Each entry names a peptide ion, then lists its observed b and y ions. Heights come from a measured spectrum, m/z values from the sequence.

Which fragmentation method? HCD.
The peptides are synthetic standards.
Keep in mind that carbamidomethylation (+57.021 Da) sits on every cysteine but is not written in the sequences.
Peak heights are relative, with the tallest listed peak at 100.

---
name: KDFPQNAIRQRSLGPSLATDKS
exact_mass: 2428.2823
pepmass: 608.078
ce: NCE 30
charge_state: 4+
peak_mz: [680.36, 680.37, 244.13, 732.72, 599.32, 767.74, 234.14, 106.05, 660.70, 729.39, 599.82, 391.20, 637.02, 990.54, 694.38, 955.02, 450.22]
intensity: [100, 100, 96, 90, 80, 75, 71, 57, 57, 52, 46, 41, 38, 27, 25, 22, 17]
ion: ["y_13^2", "y_19^3", "b_2", "b_20^3", "b_16^3", "y_21^3", "y_2", "y_1", "b_18^3", "y_20^3", "b_10^2", "b_3", "b_17^3", "b_18^2", "b_19^3", "b_17^2", "y_4"]

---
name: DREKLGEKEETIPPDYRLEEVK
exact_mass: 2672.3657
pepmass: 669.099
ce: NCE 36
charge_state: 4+
peak_mz: [468.76, 623.33, 147.11, 246.18, 714.87, 658.33, 478.76, 828.42, 607.80, 543.28, 574.80, 1245.65, 529.27, 936.51, 642.36, 1148.59, 956.52, 869.44, 699.38, 763.40, 679.87, 530.28, 401.18, 810.07, 794.91, 1051.54, 801.42, 859.44, 526.27, 414.71, 1214.60, 1214.60, 615.99, 272.14, 1085.56, 1085.56, 375.22, 617.35, 811.92, 504.27]
intensity: [100, 91, 70, 44, 38, 35, 29, 25, 20, 18, 17, 15, 12, 11, 11, 11, 7, 7, 6, 6, 5, 5, 5, 4, 4, 4, 4, 4, 4, 4, 4, 4, 3, 3, 3, 3, 3, 3, 2, 2]
ion: ["y_7^2", "y_10^2", "y_1", "y_2", "b_12^2", "b_11^2", "b_8^2", "b_7", "b_10^2", "b_9^2", "y_9^2", "y_10", "b_4", "y_7", "b_5", "y_9", "b_8", "b_15^2", "b_6", "b_13^2", "y_11^2", "y_13^3", "b_3", "b_20^3", "y_13^2", "y_8", "y_20^3", "y_14^2", "y_8^2", "b_7^2", "b_10", "b_20^2", "y_15^3", "b_2", "b_9", "b_18^2", "y_3", "y_5", "b_14^2", "y_4"]

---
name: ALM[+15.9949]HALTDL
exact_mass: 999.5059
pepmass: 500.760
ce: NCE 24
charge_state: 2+
peak_mz: [869.42, 435.21, 247.13, 653.34, 132.10, 754.39, 348.18, 540.26, 816.39, 185.13, 469.22, 465.24]
intensity: [100, 72, 67, 62, 56, 54, 22, 19, 14, 9, 6, 5]
ion: ["b_8", "b_8^2", "y_2", "b_6", "y_1", "b_7", "y_3", "b_5", "y_7", "b_2", "b_4", "y_8^2"]

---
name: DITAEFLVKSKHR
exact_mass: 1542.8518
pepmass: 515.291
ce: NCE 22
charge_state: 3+
peak_mz: [658.38, 509.28, 607.85, 229.12, 572.34, 330.17, 507.81, 175.12, 527.30, 377.74, 655.40, 685.38, 312.18]
intensity: [100, 16, 14, 13, 5, 3, 2, 1, 1, 1, 1, 1, 1]
ion: ["y_11^2", "b_9^2", "y_10^2", "b_2", "y_9^2", "b_3", "y_8^2", "y_1", "y_4", "y_6^2", "y_5", "b_12^2", "y_2"]

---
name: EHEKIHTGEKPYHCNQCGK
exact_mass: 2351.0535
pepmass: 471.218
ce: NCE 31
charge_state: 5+
peak_mz: [364.16, 582.24, 204.13, 388.50, 267.11, 524.25, 452.18, 383.65, 526.90, 606.27, 620.95, 766.30, 533.71, 492.22, 466.73, 147.11, 531.25, 529.60, 572.58, 582.94, 903.36, 646.29, 474.21, 396.15, 493.22, 387.70, 397.20, 246.62]
intensity: [100, 90, 59, 49, 40, 37, 35, 35, 34, 30, 28, 27, 27, 26, 24, 23, 23, 23, 22, 18, 14, 12, 11, 10, 10, 10, 8, 5]
ion: ["y_3", "y_9^2", "y_2", "y_9^3", "b_2", "b_4", "y_7^2", "y_6^2", "y_13^3", "y_5", "b_15^3", "y_6", "y_8^2", "y_4", "b_8^2", "y_1", "b_9^2", "b_13^3", "y_14^3", "b_14^3", "y_7", "y_10^2", "y_11^3", "b_3", "y_12^3", "b_6^2", "b_10^3", "y_4^2"]

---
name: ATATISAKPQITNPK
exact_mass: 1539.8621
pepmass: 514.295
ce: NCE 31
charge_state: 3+
peak_mz: [797.45, 542.31, 684.90, 598.85, 649.38, 173.09, 244.17, 463.28, 1083.62, 399.23, 498.80, 925.55, 345.18, 459.26, 358.21, 996.58, 572.34, 700.40, 735.42, 147.11, 244.13, 1196.70, 458.26]
intensity: [100, 90, 61, 57, 52, 41, 26, 17, 16, 14, 10, 9, 8, 7, 6, 6, 6, 4, 4, 2, 2, 1, 1]
ion: ["y_7", "y_10^2", "y_13^2", "y_11^2", "y_12^2", "b_2", "y_2", "y_8^2", "y_10", "y_7^2", "y_9^2", "y_8", "b_4", "y_4", "y_3", "y_9", "y_5", "y_6", "y_14^2", "y_1", "b_3", "y_11", "b_5"]

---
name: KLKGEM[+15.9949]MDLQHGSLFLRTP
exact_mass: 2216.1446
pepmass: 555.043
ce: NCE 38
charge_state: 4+
peak_mz: [890.51, 633.37, 486.30, 514.29, 833.49, 373.22, 746.46, 116.07, 1027.57, 242.19, 692.37, 475.23, 531.77, 924.44, 634.86, 659.33, 491.24, 443.22]
intensity: [100, 70, 49, 39, 35, 29, 27, 26, 23, 22, 13, 11, 9, 8, 8, 7, 6, 5]
ion: ["y_8", "y_5", "y_4", "y_9^2", "y_7", "y_3", "y_6", "y_1", "y_9", "b_2", "y_12^2", "b_8^2", "b_9^2", "y_16^2", "y_11^2", "y_17^3", "b_13^3", "b_11^3"]

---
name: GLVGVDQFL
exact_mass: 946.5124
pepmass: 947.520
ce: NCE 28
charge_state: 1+
peak_mz: [327.20, 426.27, 816.43, 777.41, 669.36, 270.18, 279.17, 541.30, 407.23, 522.26, 678.35, 171.11, 132.10, 621.32]
intensity: [100, 62, 59, 40, 38, 33, 31, 26, 20, 17, 17, 11, 11, 4]
ion: ["b_4", "b_5", "b_8", "y_7", "b_7", "b_3", "y_2", "b_6", "y_3", "y_4", "y_6", "b_2", "y_1", "y_5"]

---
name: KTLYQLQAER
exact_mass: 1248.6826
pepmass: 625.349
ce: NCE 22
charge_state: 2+
peak_mz: [616.34, 1121.59, 1020.55, 907.46, 744.40, 230.15, 175.12, 503.26, 747.44, 375.20, 343.23]
intensity: [100, 70, 48, 35, 24, 19, 18, 9, 8, 7, 6]
ion: ["y_5", "y_9", "y_8", "y_7", "y_6", "b_2", "y_1", "y_4", "b_6", "y_3", "b_3"]